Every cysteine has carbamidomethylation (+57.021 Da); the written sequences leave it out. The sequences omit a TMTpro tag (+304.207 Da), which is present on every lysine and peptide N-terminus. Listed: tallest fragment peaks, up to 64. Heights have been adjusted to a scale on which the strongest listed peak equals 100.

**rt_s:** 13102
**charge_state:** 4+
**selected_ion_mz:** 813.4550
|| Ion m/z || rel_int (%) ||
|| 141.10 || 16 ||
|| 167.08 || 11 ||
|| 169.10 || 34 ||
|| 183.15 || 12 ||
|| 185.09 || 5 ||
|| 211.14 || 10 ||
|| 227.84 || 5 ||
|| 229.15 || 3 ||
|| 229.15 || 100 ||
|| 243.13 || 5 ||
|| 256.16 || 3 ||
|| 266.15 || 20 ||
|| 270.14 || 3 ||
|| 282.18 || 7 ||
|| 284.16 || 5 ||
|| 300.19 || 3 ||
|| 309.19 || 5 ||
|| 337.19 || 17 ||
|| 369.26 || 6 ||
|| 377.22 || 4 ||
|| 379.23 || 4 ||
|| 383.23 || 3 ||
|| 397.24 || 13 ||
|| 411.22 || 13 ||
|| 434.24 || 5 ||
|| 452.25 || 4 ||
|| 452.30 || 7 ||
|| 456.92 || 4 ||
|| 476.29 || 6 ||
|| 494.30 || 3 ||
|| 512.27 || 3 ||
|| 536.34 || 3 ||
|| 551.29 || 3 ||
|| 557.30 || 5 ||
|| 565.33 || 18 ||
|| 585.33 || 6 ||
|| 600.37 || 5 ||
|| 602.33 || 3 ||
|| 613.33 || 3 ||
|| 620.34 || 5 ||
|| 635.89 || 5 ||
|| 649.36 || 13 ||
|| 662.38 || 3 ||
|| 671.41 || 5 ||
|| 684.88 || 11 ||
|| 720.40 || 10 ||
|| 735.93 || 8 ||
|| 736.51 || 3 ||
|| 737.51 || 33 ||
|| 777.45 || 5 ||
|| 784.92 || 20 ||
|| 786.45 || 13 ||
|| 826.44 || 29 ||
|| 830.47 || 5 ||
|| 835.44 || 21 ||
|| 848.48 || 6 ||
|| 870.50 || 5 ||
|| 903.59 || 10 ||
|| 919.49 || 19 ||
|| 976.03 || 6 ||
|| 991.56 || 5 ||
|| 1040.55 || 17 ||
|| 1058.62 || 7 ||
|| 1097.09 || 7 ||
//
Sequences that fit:
- KPS[Phospho]PAQAAETPALELPLPSVPAPAPL | 0.99
Modifications: phosphorylation on S3
Elemental formula: C134[13C]14H243N30[15N]4O44P
Theoretical neutral mass: 3249.7911 Da
Mass error: -0.1 ppm
Explained intensity: 89%
Cleavages seen: 16 of 25
Source protein: Negative elongation factor B (NELFB, Q8WX92)
Protein positions: 555-580
Identified fragments: 229.15 y2, 300.19 y3, 397.24 y4, 565.33 y6, 848.48 y9, 1058.62 y11, 737.51 b1, 369.26 b1(2+), 585.33 b5(2+), 649.36 b6(2+), 684.88 b7(2+), 720.40 b8(2+), 784.92 b9(2+), 835.44 b10(2+), 919.49 b12(2+), 976.03 b13(2+), 1040.55 b14(2+), 1097.09 b15(2+), 211.14 y2-H2O, 282.18 y3-H2O, 379.23 y4-H2O, 830.47 y9-H2O, 903.59 b3-H3PO4, 452.30 b3-H3PO4(2+), 536.34 b5-H3PO4(2+), 600.37 b6-H3PO4(2+), 635.89 b7-H3PO4(2+), 671.41 b8-H3PO4(2+), 735.93 b9-H3PO4(2+), 786.45 b10-H3PO4(2+), 826.44 b10-H2O(2+), 870.50 b12-H3PO4(2+), 991.56 b14-H3PO4(2+), 141.10 PA-CO internal, 167.08 PS-H2O internal, 169.10 PA internal, 185.09 PS internal, 243.13 LE internal, 266.15 PAP internal, 270.14 TPA internal, 284.16 PSV internal, 337.19 PAPA internal, 383.23 TPAL internal, 411.22 PALE internal, 434.24 PAPAP internal, 452.25 PSVPA internal, 494.30 PLPSV internal

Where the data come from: Material from Homo sapiens was analysed. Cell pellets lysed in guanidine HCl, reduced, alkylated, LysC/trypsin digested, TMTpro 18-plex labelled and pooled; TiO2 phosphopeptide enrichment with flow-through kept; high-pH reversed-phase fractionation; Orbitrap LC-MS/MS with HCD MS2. Sample conditions: method: TMTpro 18-plex, Orbitrap HCD MS2. Proteins were subjected to digestion with trypsin. Precursor fragmentation: HCD.